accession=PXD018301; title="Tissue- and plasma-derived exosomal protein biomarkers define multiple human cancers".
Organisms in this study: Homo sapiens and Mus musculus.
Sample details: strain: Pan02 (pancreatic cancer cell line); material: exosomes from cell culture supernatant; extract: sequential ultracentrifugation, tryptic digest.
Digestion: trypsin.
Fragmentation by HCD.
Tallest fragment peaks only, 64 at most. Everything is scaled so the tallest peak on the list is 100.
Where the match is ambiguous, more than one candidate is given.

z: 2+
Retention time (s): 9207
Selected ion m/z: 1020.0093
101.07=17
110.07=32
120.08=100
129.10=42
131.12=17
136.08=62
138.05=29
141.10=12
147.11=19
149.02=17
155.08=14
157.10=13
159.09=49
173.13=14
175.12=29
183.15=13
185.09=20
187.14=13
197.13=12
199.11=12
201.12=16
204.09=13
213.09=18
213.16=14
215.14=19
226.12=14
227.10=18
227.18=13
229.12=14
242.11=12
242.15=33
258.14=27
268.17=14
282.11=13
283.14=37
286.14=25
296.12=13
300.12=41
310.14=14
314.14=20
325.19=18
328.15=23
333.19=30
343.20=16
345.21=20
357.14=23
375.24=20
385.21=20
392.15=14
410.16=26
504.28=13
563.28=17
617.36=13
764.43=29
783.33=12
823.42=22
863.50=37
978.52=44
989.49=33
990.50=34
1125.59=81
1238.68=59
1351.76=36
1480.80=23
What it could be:
1. AGPSDMELLFDVFLETVR, probability 0.99
Mods: none; Elemental formula: C92H143N21O29S; Monoisotopic mass: 2038.0081 Da; Share of listed intensity explained: 40%; Protein: Multifunctional protein CAD (Cad, B2RQC6); Protein's organism: Mus musculus; Observed mass: 2038.004 Da
Annotation: 101.07 (a2); 120.08 (F immonium); 175.12 (y1); 226.12 (b3); 242.11 (int. GPS); 282.11 (int. PSD-H2O); 300.12 (int. PSD); 357.14 (int. GPSD); 375.24 (y3); 410.16 (b5-H2O); 504.28 (y4); 617.36 (y5); 764.43 (y6); 783.33 (b8-H2O); 863.50 (y7); 978.52 (y8); 1125.59 (y9); 1238.68 (y10); 1351.76 (y11); 1480.80 (y12)